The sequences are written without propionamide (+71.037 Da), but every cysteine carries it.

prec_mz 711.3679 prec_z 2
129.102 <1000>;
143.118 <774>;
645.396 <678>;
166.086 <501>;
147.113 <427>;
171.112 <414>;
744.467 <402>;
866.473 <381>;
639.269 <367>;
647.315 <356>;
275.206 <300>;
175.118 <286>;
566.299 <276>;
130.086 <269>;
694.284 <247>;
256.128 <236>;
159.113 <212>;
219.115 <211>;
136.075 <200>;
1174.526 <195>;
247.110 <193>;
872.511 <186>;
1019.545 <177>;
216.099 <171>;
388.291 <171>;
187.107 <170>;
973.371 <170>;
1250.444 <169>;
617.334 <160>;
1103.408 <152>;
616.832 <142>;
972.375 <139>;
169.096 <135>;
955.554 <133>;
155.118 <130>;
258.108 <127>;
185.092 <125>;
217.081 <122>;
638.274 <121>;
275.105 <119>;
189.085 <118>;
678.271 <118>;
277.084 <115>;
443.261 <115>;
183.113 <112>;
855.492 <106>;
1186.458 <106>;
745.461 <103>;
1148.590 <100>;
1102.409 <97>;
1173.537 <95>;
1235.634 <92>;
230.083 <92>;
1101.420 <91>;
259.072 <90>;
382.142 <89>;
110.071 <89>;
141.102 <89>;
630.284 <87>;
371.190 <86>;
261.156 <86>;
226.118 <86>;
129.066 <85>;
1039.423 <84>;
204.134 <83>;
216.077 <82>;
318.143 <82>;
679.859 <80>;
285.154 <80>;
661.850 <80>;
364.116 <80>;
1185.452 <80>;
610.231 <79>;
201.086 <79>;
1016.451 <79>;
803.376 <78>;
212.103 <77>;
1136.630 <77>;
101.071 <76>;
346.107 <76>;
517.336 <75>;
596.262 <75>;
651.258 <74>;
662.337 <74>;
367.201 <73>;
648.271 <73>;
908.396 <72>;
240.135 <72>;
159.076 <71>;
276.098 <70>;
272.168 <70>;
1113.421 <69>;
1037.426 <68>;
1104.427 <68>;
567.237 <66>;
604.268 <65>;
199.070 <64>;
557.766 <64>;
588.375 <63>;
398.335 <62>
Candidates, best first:
#1 VSSEM(ox)QVGAEIKK (prob. 0.99)
Modified residues: oxidation on M5 | Calculated monoisotopic mass: 1420.7232 Da | Precursor error: -1.4 ppm | Cleavages seen: 11 of 12 | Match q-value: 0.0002 | Observed mass: 1420.721 Da | Residues whose order the peaks leave open: V1-S2
Marked peaks: 147.113 = y1, 275.206 = y2, 388.291 = y3, 517.336 = y4, 588.375 = y5, 645.396 = y6, 744.467 = y7, 872.511 = y8, 1019.545 = y9, 1148.590 = y10, 1235.634 = y11, 187.107 = b2, 678.271 = b6, 129.102 = y1-H2O, 130.086 = y1-NH3, 855.492 = y8-NH3, 955.554 = y9-CH4SO, 566.299 = y10-NH3++, 169.096 = b2-H2O, 256.128 = b3-H2O, 1016.451 = b10-H2O, 159.113 = a2, 258.108 = GAE internal, 285.154 = QVG internal, 346.107 = SEM(ox)-H2O internal, 364.116 = SEM(ox) internal, 371.190 = GAEI internal, 101.071 = imm. Q

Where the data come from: Experimental condition: method: Q Exactive HF. Protein digestion was performed with trypsin. Spectra were acquired by HCD fragmentation.